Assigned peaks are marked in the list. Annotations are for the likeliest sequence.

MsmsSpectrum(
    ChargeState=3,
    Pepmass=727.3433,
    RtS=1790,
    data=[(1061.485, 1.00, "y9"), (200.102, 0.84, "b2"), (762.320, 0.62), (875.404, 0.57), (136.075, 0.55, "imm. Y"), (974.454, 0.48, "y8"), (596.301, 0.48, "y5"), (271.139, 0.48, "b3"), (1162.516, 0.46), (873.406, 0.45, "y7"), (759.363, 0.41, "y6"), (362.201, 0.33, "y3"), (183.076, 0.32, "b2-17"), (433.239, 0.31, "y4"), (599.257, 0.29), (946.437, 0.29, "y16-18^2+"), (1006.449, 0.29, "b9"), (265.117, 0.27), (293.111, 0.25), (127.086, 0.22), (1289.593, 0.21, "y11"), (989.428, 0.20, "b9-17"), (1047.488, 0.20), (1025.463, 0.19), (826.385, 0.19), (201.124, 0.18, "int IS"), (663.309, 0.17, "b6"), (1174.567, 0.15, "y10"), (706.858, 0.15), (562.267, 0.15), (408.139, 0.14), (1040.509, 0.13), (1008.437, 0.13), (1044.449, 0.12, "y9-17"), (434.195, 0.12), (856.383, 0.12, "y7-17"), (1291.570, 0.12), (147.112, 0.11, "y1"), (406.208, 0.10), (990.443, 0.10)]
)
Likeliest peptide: AQAYQTGK[Carbamyl]DISTNYYASQK (confidence 90%)
PTMs: carbamylation on K8 | Formula: C94H142N26O34 | Calculated mass: 2179.0182 Da | Error: -4.6 ppm | Bonds covered: 13 of 18 | Precursor neutral mass: 2179.008 Da

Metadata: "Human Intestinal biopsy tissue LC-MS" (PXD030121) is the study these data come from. The sample was obtained from Homo sapiens. Conditions of this sample: material: colon biopsy tissue; clinical group: severe ulcerative colitis; treatment: none (no infliximab history). Peptides were produced with trypsin as the protease. Spectra were recorded on Orbitrap Exploris 480 using HCD fragmentation.